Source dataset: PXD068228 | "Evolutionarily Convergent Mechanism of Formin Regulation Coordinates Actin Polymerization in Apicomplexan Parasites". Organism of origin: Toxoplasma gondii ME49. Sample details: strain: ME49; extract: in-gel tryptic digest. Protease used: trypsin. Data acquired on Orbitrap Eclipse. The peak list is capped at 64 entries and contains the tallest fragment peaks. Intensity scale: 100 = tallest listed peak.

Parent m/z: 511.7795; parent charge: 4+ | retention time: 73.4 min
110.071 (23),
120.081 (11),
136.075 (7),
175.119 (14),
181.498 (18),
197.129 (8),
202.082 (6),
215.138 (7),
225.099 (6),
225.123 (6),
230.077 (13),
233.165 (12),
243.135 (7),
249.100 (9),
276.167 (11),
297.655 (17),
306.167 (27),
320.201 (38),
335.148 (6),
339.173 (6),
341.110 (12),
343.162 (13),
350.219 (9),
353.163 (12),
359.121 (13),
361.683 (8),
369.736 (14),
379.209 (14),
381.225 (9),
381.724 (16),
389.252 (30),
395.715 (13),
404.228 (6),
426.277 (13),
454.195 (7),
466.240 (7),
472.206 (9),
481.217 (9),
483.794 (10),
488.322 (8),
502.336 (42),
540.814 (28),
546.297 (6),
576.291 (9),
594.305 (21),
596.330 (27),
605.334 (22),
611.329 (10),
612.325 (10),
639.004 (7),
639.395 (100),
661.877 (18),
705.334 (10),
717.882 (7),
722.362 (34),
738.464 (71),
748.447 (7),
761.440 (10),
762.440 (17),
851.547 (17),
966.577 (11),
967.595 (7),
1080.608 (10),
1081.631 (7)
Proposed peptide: LQHSQQLENDIVHIITR
ID confidence: very strong
Modifications: none; Precursor error: +1.3 ppm; Bond coverage: 14 of 16; Source protein: Transport protein Sec24, putative (TGME49_277000, A0A125YZT1); Position in protein: 582-598; Neutral mass: 2043.089 Da; Order taken from the database: L1-H3
Assignments: H immonium (110.071) | y1+ (175.119) | IT-H2O internal (197.129) | ND-CO internal (202.082) | IT internal (215.138) | HS internal (225.099) | b2-NH3+ (225.123) | ND internal (230.077) | LE internal (243.135) | y2+ (276.167) | b5++ (297.655) | y5++ (320.201) | END-H2O internal (341.110) | NDI internal (343.162) | IVH internal (350.219) | END internal (359.121) | b6++ (361.683) | y6++ (369.736) | b3+ (379.209) | y3+ (389.252) | y7++ (426.277) | b4+ (466.240) | LEND internal (472.206) | QHSQ internal (481.217) | y8++ (483.794) | y4+ (502.336) | y9++ (540.814) | b5-H2O+ (576.291) | b5+ (594.305) | y10-H2O++ (596.330) | y10++ (605.334) | y5+ (639.395) | y11++ (661.877) | b6-NH3+ (705.334) | b6+ (722.362) | y6+ (738.464) | y7+ (851.547) | y8+ (966.577) | y9+ (1080.608)